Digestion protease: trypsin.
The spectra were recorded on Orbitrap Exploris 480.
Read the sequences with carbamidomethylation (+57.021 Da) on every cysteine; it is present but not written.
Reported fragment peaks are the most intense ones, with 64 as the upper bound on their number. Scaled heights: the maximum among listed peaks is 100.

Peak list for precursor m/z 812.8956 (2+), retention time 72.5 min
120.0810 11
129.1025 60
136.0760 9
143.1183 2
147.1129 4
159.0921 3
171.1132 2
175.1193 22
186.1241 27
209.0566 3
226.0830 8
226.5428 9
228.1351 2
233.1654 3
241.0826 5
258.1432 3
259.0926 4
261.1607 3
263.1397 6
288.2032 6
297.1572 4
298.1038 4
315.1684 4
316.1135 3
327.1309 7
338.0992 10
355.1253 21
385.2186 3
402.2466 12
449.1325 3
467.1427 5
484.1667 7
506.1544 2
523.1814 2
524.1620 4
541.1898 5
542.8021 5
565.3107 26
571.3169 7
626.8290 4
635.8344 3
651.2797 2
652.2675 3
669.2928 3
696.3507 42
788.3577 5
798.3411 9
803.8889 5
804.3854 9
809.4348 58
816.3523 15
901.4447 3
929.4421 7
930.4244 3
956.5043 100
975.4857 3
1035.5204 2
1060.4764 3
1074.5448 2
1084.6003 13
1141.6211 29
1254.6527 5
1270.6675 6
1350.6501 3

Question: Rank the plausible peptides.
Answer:
#1 (pyro)-QNEEGKFLMYNIR | confident

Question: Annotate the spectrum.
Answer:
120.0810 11 imm(F)
129.1025 60 unknown
136.0760 9 imm(Y)
143.1183 2 unknown
147.1129 4 unknown
159.0921 3 unknown
171.1132 2 unknown
175.1193 22 y1+
186.1241 27 internal-GK
209.0566 3 b2-NH3+
226.0830 8 b2+
226.5428 9 unknown
228.1351 2 internal-NI
233.1654 3 internal-FL-CO
241.0826 5 internal-EE-H2O
258.1432 3 unknown
259.0926 4 internal-EE
261.1607 3 internal-FL
263.1397 6 unknown
288.2032 6 y2+
297.1572 4 internal-EGK-H2O
298.1038 4 internal-EEG-H2O
315.1684 4 internal-EGK
316.1135 3 internal-EEG
327.1309 7 a3+
338.0992 10 b3-NH3+
355.1253 21 b3+
385.2186 3 y3-NH3+
402.2466 12 y3+
449.1325 3 unknown
467.1427 5 b4-NH3+
484.1667 7 b4+
506.1544 2 unknown
523.1814 2 b5-H2O+
524.1620 4 b5-NH3+
541.1898 5 b5+
542.8021 5 y8++
565.3107 26 y4+
571.3169 7 y9++
626.8290 4 y10-H2O++
635.8344 3 y10++
651.2797 2 b6-H2O+
652.2675 3 unknown
669.2928 3 unknown
696.3507 42 y5+
788.3577 5 a7+
798.3411 9 b7-H2O+
803.8889 5 precursor-H2O++
804.3854 9 precursor-NH3++
809.4348 58 y6+
816.3523 15 b7+
901.4447 3 a8+
929.4421 7 b8+
930.4244 3 unknown
956.5043 100 y7+
975.4857 3 unknown
1035.5204 2 unknown
1060.4764 3 b9+
1074.5448 2 unknown
1084.6003 13 y8+
1141.6211 29 y9+
1254.6527 5 unknown
1270.6675 6 y10+
1350.6501 3 unknown

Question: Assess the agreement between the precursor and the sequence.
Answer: Taking 812.8930 as the calculated m/z, the error equals +3.1 ppm.

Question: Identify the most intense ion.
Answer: That's y7+ at m/z 956.5043, in other words the last 7 residues (FLMYNIR), charge 1+.

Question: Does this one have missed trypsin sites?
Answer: 1: after K6.